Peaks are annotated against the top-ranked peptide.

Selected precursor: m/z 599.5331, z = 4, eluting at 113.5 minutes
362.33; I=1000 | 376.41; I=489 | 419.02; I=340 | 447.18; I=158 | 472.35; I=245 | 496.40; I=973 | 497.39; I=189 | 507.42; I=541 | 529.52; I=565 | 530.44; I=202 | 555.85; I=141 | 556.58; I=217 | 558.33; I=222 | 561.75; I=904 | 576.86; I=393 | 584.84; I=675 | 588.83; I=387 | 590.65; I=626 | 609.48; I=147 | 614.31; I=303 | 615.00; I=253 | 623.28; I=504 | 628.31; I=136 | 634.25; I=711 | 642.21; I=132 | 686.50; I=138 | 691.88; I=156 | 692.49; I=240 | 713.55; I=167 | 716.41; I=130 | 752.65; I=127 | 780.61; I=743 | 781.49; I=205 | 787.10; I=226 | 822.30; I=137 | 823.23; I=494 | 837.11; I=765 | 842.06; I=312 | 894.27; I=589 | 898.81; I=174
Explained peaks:
mz,ion
472.35,y4
529.52,y5 +G
713.55,y7 +IA
507.42,y9^2 +FD(ca)
614.31,y11^2 +VD
780.61,y14^2 +GC(cam)D
837.11,y15^2 +L
894.27,y16^2 +N
496.40,b2 +(tmt)-EH
609.48,b3 +I
362.33,b4^2 +N
419.02,b5^2 +L
584.84,b8^2 +GC(cam)D
634.25,b9^2 +V
691.88,b10^2 +D
842.06,b12^2 +FD(ca)
898.81,b13^2 +I
497.39,b2 isotope
530.44,y5 isotope
Possible sequences:
  (tmt)-EHINLGC(cam)DVDFDIAGPSIR + a calcium ion in place of two protons (+37.947 Da) (site open), probability 90%
Source protein: Non-selective voltage-gated ion channel VDAC1 (Vdac1, Q60932)
Residues: 134-152
Protein's organism: Mus musculus
Neutral mass: 2394.103 Da

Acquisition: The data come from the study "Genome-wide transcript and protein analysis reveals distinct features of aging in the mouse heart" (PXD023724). Source species: Mus musculus. The sample: strain: Diversity Outbred; material: heart; mixed in run: 10 mice of ages 6, 12 and 18 months, both sexes. Digestion was done with trypsin. Measured on Orbitrap Fusion (CID). Fragments were measured at unit resolution, so match them within 0.5 m/z.